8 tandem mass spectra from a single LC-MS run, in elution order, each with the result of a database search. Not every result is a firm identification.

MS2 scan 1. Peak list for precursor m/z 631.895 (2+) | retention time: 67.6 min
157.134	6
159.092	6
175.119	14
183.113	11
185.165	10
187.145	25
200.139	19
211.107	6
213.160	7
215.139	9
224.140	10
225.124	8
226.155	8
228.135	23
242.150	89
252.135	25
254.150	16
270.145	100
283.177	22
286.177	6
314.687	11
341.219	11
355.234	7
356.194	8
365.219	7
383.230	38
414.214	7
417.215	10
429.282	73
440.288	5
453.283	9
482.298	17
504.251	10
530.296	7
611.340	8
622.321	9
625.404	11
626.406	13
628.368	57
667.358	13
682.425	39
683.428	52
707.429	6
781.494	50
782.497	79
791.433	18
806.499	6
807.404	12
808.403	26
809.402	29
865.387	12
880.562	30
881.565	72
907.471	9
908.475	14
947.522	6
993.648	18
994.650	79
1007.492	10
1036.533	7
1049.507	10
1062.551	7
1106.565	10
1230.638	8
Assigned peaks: 429.282 [y4]; 625.404 [y6 +PV]; 682.425 [y7 +G]; 781.494 [y8 +V]; 880.562 [y9 +V]; 993.648 [y10 +L]; 270.145 [b2 +(+42.01)-NI]; 383.230 [b3 +L]; 482.298 [b4 +V]; 252.135 [b2-H2O]; 365.219 [b3-H2O]; 242.150 [a2]; 355.234 [a3]; 254.150 [int. VGP]; 283.177 [int. PGK]
Peptide call: (+42.01)-NILVVGPVPGKK (confidence 60%); or other (confidence 40%)

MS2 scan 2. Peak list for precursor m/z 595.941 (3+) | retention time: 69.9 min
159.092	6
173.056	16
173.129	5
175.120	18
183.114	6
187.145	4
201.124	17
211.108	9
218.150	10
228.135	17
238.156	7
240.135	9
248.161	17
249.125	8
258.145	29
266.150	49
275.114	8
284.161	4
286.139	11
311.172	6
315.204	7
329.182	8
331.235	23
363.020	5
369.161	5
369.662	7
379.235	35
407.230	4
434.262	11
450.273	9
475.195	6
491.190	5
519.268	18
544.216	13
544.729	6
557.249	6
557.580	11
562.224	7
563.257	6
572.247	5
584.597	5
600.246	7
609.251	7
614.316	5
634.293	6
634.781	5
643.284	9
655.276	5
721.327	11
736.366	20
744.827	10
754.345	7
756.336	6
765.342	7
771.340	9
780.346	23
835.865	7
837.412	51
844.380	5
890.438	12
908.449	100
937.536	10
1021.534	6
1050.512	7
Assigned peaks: 175.120 [y1 +R]; 519.268 [y4 +AWS]; 634.293 [y5 +D]; 721.327 [y6 +S]; 228.135 [b2 +VQ]; 771.340 [y15-NH3 2+]; 211.108 [b2-NH3]; 159.092 [immonium W]
Peptide call: VQASLAEGASLSDAWSR, carrying a calcium ion in place of two protons (+37.947 Da) at an undetermined site (confidence 40%); or other (confidence 60%)

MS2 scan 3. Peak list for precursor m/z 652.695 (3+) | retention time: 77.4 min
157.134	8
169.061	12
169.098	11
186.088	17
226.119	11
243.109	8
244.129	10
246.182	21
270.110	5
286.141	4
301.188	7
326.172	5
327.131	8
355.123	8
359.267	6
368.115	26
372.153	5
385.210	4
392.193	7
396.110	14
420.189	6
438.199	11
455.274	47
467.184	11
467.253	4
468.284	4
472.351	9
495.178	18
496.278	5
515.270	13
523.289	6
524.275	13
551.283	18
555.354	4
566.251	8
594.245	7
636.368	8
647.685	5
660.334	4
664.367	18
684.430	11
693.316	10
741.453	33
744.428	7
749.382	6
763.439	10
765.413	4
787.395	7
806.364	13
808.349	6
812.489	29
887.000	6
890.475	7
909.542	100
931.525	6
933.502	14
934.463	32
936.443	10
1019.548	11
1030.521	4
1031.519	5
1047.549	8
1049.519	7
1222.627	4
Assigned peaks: 246.182 [y2 +VK]; 359.267 [y3 +I]; 472.351 [y4 +L]; 684.430 [y6 +PD]; 741.453 [y7 +G]; 812.489 [y8 +A]; 909.542 [y9 +P]; 455.274 [y9 2+]; 186.088 [b2 +AN]; 243.109 [b3 +G]; 372.153 [b4 +E]; 806.364 [b8]; 934.463 [b9 +K]; 1047.549 [b10 +I]; 524.275 [b10 2+]; 169.061 [b2-NH3]; 355.123 [b4-NH3]; 1030.521 [b10-NH3]; 515.270 [b10-H2O 2+]; 1019.548 [a10]; 169.098 [int. PA]; 226.119 [int. PAG]; 270.110 [int. GPD]; 286.141 [int. GEV]; 326.172 [int. PDL]; 385.210 [int. GEVV]; 438.199 [int. PAGPD]; 551.283 [int. PAGPDL]; 1031.519 [b10-NH3 M+1]
Peptide call: ANGEVVVDKIPAGPDLIVK + a sodium ion in place of a proton (+21.982 Da) (site open) (confidence 90%)

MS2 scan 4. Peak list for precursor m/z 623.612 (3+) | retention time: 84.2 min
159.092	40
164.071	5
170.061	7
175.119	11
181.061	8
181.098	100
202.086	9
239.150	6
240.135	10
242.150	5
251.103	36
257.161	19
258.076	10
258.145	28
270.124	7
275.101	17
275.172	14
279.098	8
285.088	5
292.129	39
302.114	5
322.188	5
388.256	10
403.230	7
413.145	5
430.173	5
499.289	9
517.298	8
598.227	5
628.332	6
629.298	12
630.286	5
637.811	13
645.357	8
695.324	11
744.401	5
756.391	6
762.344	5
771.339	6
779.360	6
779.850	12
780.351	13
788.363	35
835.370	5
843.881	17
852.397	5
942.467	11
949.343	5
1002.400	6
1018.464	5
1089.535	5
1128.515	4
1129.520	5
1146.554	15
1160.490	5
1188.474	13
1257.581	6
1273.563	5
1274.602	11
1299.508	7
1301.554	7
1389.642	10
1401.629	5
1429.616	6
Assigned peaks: 275.172 [y2 +QK]; 388.256 [y3 +I]; 517.298 [y4 +E]; 645.357 [y5 +Q]; 292.129 [b2 +YQ]; 949.343 [b7]; 257.161 [y2-H2O]; 258.145 [y2-NH3]; 499.289 [y4-H2O]; 628.332 [y5-NH3]; 756.391 [y6-NH3]; 780.351 [y12-H2O 2+]; 275.101 [b2-NH3]; 159.092 [immonium W]
Peptide call: YQWDQGFFQQEIQK, carrying an aluminium ion in place of three protons (+23.958 Da) at an undetermined site (confidence 40%); or other (confidence 60%)

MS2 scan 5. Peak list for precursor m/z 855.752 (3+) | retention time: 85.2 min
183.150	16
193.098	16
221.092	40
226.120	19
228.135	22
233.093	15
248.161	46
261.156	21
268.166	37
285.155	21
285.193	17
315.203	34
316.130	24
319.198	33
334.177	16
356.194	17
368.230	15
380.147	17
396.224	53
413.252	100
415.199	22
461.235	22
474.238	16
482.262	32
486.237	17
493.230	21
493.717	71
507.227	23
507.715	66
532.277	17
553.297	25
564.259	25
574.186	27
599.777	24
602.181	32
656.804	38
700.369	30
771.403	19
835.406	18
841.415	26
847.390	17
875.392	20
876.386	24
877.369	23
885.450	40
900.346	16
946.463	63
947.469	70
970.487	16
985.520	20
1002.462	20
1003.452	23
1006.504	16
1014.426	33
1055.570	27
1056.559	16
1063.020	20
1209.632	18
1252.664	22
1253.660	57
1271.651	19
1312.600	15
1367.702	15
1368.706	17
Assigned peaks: 248.161 [y2 +TK]; 319.198 [y3 +A]; 482.262 [y4 +Y]; 553.297 [y5 +A]; 700.369 [y6 +F]; 771.403 [y7 +A]; 885.450 [y8 +N]; 1055.570 [y10 +AV]; 1253.660 [y12 +PT]; 1367.702 [y13 +N]; 268.166 [b3 +GPI]; 396.224 [b4 +Q]; 877.369 [b8]; 1014.426 [b9 +H]; 507.715 [b9 2+]; 564.259 [b10 2+ +L]; 599.777 [b11 2+ +A]; 1312.600 [b12 +N]; 656.804 [b12 2+]; 368.230 [a4]; 285.155 [int. AVN]; 356.194 [int. IQN]; 1368.706 [y13 M+1]
Peptide call: GPIQNLDDHLANPTAVNAFAYATK with an aluminium ion in place of three protons (+23.958 Da); the site is not settled (confidence 90%)

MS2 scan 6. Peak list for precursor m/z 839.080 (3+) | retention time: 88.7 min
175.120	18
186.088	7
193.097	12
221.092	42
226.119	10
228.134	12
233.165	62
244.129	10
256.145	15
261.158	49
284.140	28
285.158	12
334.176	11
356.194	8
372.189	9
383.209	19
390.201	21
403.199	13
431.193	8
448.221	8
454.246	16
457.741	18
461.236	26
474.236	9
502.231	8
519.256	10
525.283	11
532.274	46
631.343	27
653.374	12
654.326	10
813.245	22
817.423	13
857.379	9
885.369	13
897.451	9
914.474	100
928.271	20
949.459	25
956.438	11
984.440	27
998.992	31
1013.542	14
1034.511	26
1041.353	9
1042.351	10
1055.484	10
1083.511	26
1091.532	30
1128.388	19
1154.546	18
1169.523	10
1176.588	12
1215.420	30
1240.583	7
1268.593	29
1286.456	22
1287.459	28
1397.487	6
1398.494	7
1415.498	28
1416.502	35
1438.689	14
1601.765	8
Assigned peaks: 261.158 [y2 +NK]; 390.201 [y3 +E]; 461.236 [y4 +A]; 532.274 [y5 +A]; 631.343 [y6 +V]; 817.423 [y7 +W]; 914.474 [y8 +P]; 457.741 [y8 2+]; 1013.542 [y9 +V]; 949.459 [y16 2+]; 998.992 [y17 2+ +V]; 1034.511 [y18 2+ +A]; 1091.532 [y19 2+ +N]; 1176.588 [y21 2+ +GL]; 221.092 [b2 +YG]; 334.176 [b3 +L]; 448.221 [b4 +N]; 519.256 [b5 +A]; 1601.765 [b14]; 244.129 [y2-NH3]; 372.189 [y3-H2O]; 897.451 [y8-NH3]; 431.193 [b4-NH3]; 502.231 [b5-NH3]; 1055.484 [b9-H2O]; 193.097 [a2]; 186.088 [int. NA]; 228.134 [int. LN]; 256.145 [int. PW-CO]; 284.140 [int. PW]; 285.158 [int. GLN]; 356.194 [int. GLNA]; 383.209 [int. VPW]; 454.246 [int. PWVA]; 525.283 [int. PWVAA]; 654.326 [int. PWVAAE]
Peptide call: YGLNAVC(+57.02)TH(+57.02)LGC(+57.02)VVPWVAAENK (confidence 70%); or other (confidence 30%)

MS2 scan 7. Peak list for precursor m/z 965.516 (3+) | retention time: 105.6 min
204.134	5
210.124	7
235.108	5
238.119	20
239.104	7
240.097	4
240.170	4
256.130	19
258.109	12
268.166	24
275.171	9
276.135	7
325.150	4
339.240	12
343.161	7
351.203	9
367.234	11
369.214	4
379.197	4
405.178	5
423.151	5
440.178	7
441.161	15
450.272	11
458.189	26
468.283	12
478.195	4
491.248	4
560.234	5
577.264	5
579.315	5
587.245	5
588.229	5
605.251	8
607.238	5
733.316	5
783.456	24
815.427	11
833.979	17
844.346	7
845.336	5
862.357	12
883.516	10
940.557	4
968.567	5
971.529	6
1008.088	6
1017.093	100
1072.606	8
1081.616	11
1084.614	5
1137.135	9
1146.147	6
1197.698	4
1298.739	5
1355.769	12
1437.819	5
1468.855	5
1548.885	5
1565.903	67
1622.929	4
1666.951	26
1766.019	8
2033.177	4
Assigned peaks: 204.134 [y2 +GK]; 275.171 [y3 +A]; 491.248 [y5 +SE]; 815.427 [y8 +PLN]; 971.529 [y9 +R]; 1084.614 [y10 +L]; 1197.698 [y11 +L]; 1298.739 [y12 +T]; 1355.769 [y13 +G]; 1468.855 [y14 +L]; 1565.903 [y15 +P]; 783.456 [y15 2+]; 1666.951 [y16 +T]; 833.979 [y16 2+]; 1766.019 [y17 +V]; 883.516 [y17 2+]; 968.567 [y19 2+ +GL]; 2033.177 [y20 +P]; 1017.093 [y20 2+]; 1081.616 [y21 2+ +E]; 256.130 [b2 +(+42.01)-VN]; 343.161 [b3 +S]; 458.189 [b4 +D]; 605.251 [b5 +F]; 733.316 [b6 +Q]; 862.357 [b7 +E]; 1548.885 [y15-NH3]; 1008.088 [y20-H2O 2+]; 1072.606 [y21-H2O 2+]; 1137.135 [y22-NH3 2+]; 238.119 [b2-H2O]; 239.104 [b2-NH3]; 325.150 [b3-H2O]; 440.178 [b4-H2O]; 441.161 [b4-NH3]; 587.245 [b5-H2O]; 588.229 [b5-NH3]; 844.346 [b7-H2O]; 845.336 [b7-NH3]; 577.264 [a5]; 240.097 [int. QE-H2O]; 258.109 [int. QE]; 268.166 [int. PGL]; 276.135 [int. FQ]; 367.234 [int. PGLV]; 369.214 [int. TPLG]; 405.178 [int. FQE]; 468.283 [int. PGLVT]; 478.195 [int. SDFQ]
Peptide call: (+42.01)-VNSDFQEPGLVTPLGTLLRPLNSEAGK (confidence 80%); or other (confidence 20%)

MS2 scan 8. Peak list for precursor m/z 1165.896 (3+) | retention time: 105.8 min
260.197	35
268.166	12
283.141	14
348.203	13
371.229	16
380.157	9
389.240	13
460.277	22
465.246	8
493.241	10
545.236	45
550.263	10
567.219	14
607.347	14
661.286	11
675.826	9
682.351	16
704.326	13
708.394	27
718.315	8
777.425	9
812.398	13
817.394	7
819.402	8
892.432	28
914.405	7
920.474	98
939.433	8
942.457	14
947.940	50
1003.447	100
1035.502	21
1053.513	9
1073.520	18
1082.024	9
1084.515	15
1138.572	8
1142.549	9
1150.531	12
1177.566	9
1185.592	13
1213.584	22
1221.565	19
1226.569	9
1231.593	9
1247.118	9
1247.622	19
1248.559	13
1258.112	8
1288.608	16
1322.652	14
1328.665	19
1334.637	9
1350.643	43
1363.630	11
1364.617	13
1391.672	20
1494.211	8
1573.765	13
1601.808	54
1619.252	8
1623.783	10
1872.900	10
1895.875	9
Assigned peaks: 260.197 [y2 +LK]; 389.240 [y3 +E]; 460.277 [y4 +A]; 607.347 [y5 +F]; 708.394 [y6 +T]; 920.474 [y8 +PD]; 1035.502 [y9 +D]; 1150.531 [y10 +D]; 1221.565 [y11 +A]; 1334.637 [y12 +L]; 1391.672 [y13 +G]; 1601.808 [y15 +PL]; 1073.520 [y21 2+]; 1247.118 [y24 2+ +PLH]; 1003.447 [b11]; 1213.584 [b13 +PL]; 1350.643 [b14 +H]; 675.826 [b14 2+]; 947.940 [b20 2+]; 1288.608 [b27 2+]; 371.229 [y3-H2O]; 380.157 [b5-NH3]; 493.241 [b6-NH3]; 550.263 [b7-NH3]; 939.433 [b20-NH3 2+]; 1185.592 [a13]; 1322.652 [a14]; 268.166 [int. GPL]; 283.141 [int. PGGA]; 348.203 [int. PLH]; 545.236 [int. PGGAFD]; 661.286 [int. PDTFAE]; 1247.622 [y24 2+ M+1]
Peptide call: ANGGPLGEGLDPLHPGGAFDPLGLADDPDTFAELK + a sodium ion in place of a proton (+21.982 Da) (site open) (confidence 40%); or other (confidence 60%)

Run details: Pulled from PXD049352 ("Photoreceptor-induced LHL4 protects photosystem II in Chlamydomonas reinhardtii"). The sample under study is from Chlamydomonas reinhardtii. The study examines how the LHC-like protein LHL4, induced by UV-B and blue light photoreceptor signalling in Chlamydomonas reinhardtii, protects photosystem II under light stress. Crosslinking mass spectrometry was applied to LHL4-containing blue native gel bands from thylakoids to map its interaction with monomeric photosystem II core complexes. Proteins were proteolysed with trypsin. Data acquired on Orbitrap Exploris 480.